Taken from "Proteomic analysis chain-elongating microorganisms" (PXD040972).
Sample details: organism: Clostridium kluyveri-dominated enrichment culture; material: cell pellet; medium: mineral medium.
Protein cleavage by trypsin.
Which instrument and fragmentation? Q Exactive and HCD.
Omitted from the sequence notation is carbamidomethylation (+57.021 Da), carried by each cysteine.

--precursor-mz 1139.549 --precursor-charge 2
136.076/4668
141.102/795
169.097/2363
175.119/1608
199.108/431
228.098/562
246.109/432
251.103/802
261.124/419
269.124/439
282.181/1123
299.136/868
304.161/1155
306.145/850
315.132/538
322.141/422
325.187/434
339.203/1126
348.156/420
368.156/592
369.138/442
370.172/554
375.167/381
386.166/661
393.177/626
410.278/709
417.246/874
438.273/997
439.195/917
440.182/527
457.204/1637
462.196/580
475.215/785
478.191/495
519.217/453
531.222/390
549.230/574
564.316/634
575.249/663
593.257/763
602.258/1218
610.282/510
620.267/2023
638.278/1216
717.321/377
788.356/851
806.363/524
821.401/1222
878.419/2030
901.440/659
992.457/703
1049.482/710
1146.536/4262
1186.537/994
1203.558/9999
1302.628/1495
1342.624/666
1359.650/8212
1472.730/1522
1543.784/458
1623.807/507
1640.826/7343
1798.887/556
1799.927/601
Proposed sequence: AAYSSGTPAIGVGPGNGPCFIER
Confidence: 0.99
Lower-ranked matches: none found
Mods: only the fixed ones
Calculated mass: 2277.0848 Da
Explained intensity: 82%
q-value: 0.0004
Observed mass: 2277.083 Da
Assignments: {"y11": 1203.558, "y13": 1359.650, "y16": 1640.826, "immonium Y": 136.076, "y10": 1146.536, "int. PA": 169.097, "y7": 878.419, "b7-H2O": 620.267, "y1": 175.119, "y14": 1472.730, "y12": 1302.628, "y6": 821.401, "b7": 638.278, "y2": 304.161, "int. PAIG": 339.203, "int. PAI": 282.181, "int. PAIGV": 438.273, "y11-NH3": 1186.537, "y3": 417.246, "b9-H2O": 788.356, "b3": 306.145, "int. YS": 251.103, "int. PA-CO": 141.102, "y9": 1049.482, "y8": 992.457, "y13-NH3": 1342.624, "b10-H2O": 901.440, "y4": 564.316, "b4": 393.177, "b5-H2O": 462.196, "int. SGT-H2O": 228.098, "y18": 1798.887, "b9": 806.363, "a7": 610.282, "y16-NH3": 1623.807, "b6-H2O": 519.217, "int. PGN": 269.124, "int. SGT": 246.109, "int. TP": 199.108, "int. AYS": 322.141, "b4-H2O": 375.167, "b8-H2O": 717.321}